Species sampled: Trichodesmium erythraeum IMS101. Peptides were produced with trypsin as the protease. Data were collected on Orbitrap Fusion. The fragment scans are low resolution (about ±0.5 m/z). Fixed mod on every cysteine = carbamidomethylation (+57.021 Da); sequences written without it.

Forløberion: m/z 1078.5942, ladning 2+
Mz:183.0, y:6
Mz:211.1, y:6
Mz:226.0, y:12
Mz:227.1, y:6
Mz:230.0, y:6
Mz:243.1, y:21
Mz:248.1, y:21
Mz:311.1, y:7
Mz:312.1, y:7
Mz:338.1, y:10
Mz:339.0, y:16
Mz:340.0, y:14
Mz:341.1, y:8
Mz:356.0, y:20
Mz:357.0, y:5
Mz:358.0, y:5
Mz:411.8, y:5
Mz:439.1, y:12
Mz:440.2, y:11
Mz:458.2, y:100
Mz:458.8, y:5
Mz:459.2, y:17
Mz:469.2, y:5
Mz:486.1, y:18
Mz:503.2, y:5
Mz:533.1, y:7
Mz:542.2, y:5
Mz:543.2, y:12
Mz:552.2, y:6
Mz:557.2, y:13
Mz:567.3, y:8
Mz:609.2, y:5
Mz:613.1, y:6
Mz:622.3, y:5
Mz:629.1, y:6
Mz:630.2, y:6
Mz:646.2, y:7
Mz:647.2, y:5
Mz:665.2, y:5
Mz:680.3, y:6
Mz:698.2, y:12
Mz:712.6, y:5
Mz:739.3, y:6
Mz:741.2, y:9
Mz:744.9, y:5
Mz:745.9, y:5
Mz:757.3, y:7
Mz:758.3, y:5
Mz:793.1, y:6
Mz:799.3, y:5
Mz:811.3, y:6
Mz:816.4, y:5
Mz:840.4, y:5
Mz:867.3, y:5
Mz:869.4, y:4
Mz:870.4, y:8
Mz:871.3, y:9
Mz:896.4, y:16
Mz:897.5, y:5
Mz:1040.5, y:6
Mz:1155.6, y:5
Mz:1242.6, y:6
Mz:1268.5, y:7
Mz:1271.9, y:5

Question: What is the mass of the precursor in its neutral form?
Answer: 2155.174 Da, calculated as (m/z − 1.00728) × 2.

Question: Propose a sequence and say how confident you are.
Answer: QNLFGSQLLGAMPELVPITK, 0.99

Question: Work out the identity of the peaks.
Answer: y4+ (458.2), b2+ (243.1), y2+ (248.1), b3+ (356.0), b4-NH3+ (486.1), y8+ (896.4), b3-NH3+ (339.0), y5+ (557.2), b2-NH3+ (226.0), b5-NH3+ (543.2), b3-H2O+ (338.1), b8-NH3+ (871.3), b8-H2O+ (870.4), b7-H2O+ (757.3), b6-NH3+ (630.2), b10-H2O+ (1040.5), y2-H2O+ (230.0), b6-H2O+ (629.1), b12-H2O+ (1242.6), b4+ (503.2), b5-H2O+ (542.2), y11+ (1155.6), y7+ (799.3), b3+ isotope (357.0), b6+ (647.2), y8+ isotope (897.5)

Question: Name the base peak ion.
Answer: m/z 458.2 = y4+; the last 4 residues (PITK), charge 1+.

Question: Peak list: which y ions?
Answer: y2, y4, y5, y7, y8 and y11.